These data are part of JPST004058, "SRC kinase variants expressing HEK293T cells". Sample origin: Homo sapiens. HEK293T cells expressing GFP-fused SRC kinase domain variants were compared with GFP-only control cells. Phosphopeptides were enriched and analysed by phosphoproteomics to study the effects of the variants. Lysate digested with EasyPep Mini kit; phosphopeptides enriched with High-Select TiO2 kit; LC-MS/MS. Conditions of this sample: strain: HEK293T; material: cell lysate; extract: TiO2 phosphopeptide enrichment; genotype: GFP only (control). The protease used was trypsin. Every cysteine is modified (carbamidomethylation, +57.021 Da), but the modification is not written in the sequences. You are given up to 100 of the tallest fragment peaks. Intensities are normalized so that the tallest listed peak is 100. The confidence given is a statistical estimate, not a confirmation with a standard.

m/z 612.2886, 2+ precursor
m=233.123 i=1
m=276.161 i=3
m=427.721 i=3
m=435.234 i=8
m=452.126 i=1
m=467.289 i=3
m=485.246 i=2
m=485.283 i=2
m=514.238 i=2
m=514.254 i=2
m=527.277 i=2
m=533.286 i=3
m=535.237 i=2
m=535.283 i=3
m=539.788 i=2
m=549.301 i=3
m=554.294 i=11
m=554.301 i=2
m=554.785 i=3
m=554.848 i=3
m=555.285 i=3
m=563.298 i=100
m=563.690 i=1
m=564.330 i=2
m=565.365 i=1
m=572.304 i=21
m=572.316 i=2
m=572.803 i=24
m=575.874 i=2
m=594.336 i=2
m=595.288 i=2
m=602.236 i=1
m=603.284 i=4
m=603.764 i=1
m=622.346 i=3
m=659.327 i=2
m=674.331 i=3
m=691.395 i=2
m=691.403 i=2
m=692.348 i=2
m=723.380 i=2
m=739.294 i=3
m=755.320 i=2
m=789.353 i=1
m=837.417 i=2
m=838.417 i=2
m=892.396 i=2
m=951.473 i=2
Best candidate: GTLGRHS(+79.97)PYR
Reliability: 0.99
Theoretical neutral mass: 1222.5608 Da
Error: +1.5 ppm
Matched intensity: 50%
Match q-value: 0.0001
Organism: Homo sapiens
Residues the ladder does not order: G1-R5, P8-R10
Interpreted peaks:
435.234 y3
602.236 y4
739.294 y5
485.283 b5
622.346 b6
789.353 b7
427.721 y7-98^2
951.473 b9-98
563.298 parent-98^2
603.284 parent-18^2
603.764 parent-17^2